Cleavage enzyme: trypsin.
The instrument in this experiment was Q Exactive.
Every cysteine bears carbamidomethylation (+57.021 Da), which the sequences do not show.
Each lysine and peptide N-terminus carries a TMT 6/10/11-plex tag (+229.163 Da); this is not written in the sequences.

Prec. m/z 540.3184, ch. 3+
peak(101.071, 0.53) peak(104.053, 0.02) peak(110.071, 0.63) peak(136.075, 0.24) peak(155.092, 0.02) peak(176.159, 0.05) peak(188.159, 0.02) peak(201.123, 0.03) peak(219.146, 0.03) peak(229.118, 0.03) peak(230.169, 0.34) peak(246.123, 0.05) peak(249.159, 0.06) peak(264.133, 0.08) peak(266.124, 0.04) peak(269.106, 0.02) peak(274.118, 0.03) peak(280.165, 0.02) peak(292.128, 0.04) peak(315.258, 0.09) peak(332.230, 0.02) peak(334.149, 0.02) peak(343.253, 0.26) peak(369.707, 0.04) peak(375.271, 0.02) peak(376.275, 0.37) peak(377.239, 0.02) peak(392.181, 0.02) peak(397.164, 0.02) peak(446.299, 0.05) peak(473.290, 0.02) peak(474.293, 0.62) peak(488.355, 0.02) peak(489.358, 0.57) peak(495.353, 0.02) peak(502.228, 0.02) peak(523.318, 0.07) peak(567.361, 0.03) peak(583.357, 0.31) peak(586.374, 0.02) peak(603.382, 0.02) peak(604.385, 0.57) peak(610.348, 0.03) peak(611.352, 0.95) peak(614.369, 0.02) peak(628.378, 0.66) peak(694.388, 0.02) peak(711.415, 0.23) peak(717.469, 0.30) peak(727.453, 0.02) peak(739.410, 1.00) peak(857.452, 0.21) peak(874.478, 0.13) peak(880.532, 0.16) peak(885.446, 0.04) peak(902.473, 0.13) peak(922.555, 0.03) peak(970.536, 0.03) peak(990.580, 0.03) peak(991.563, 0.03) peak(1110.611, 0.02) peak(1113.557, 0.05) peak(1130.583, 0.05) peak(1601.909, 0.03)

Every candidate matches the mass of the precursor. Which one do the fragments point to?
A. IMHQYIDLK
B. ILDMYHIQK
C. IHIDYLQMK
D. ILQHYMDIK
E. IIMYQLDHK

Choice A (IMHQYIDLK). b and y ions matched: 11 for A, 2 for B, 2 for C, 5 for D and 2 for E.

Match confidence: 0.99
Labelled peaks: b4 = 739.410; b3 = 611.352; immonium H = 110.071; b2 = 474.293; y3 = 604.385; y2 = 489.358; immonium Q = 101.071; y1 = 376.275; tag ion = 230.169; a3 = 583.357; y4 = 717.469; b1 = 343.253; immonium Y = 136.075; a4 = 711.415; y5 = 880.532; b5 = 902.473; a5 = 874.478; a1 = 315.258; int(QY-CO) = 264.133; a2 = 446.299; b7-NH3 = 1113.557; b7 = 1130.583; b5-NH3 = 885.446; int(HQ) = 266.124; int(QY) = 292.128; int(ID-CO) = 201.123; y6-H2O = 990.580; y6-NH3 = 991.563; int(ID) = 229.118; int(YID) = 392.181; int(MH) = 269.106; y3-H2O = 586.374; immonium M = 104.053; int(MHQ) = 397.164